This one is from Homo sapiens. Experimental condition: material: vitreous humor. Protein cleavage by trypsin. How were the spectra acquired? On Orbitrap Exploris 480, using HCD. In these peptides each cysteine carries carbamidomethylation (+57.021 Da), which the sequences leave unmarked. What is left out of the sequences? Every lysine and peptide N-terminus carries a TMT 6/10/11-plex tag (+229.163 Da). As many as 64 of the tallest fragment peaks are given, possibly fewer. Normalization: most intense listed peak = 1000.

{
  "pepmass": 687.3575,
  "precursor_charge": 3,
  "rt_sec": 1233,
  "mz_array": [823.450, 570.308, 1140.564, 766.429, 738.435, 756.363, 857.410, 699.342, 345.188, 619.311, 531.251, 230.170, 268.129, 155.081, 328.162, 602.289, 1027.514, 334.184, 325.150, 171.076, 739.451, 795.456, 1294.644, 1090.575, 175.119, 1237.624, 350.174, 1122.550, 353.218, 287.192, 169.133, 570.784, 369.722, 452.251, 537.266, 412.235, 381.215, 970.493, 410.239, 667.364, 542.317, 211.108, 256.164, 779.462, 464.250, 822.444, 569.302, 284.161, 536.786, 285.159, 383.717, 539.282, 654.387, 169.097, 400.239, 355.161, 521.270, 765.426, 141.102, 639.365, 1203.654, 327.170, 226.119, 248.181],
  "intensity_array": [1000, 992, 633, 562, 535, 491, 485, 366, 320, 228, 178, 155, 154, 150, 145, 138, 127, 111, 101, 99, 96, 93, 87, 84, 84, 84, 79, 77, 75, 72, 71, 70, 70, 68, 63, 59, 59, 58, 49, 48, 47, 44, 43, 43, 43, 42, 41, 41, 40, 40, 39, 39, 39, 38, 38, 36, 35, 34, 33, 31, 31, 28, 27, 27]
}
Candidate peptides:
1. GP[+15.9949]P[+15.9949]GPVGPP[+15.9949]GLTGPAGEP[+15.9949]GR 0.75
2. something unlisted 0.25
Annotated peaks:
int(PA-CO)	141.102
int(GP)	155.081
int(PA)	169.097
int(P[+15.9949]G)	171.076
y1	175.119
int(PP[+15.9949])	211.108
int(GPA)	226.119
intact tag	230.170
int(P[+15.9949]GP)	268.129
int(P[+15.9949]GL)	284.161
b1	287.192
int(GPP[+15.9949]G)	325.150
y3-NH3	328.162
y3	345.188
y7(2+)	350.174
int(PAGE)	355.161
int(PP[+15.9949]GL)	381.215
b2	400.239
int(PVGPP[+15.9949])	464.250
int(P[+15.9949]GPVGP)	521.270
y5	531.251
int(P[+15.9949]P[+15.9949]GPVG)	537.266
int(PP[+15.9949]GLTG)	539.282
a4	542.317
b4	570.308
y12(2+)	570.784
y6	602.289
y13(2+)	619.311
a5	639.365
b5	667.364
y7	699.342
a6	738.435
y8	756.363
b6	766.429
a7	795.456
b7	823.450
y9	857.410
y10	970.493
y11	1027.514
b10	1090.575
y12-H2O	1122.550
y12	1140.564
b11	1203.654
y13	1237.624
y14	1294.644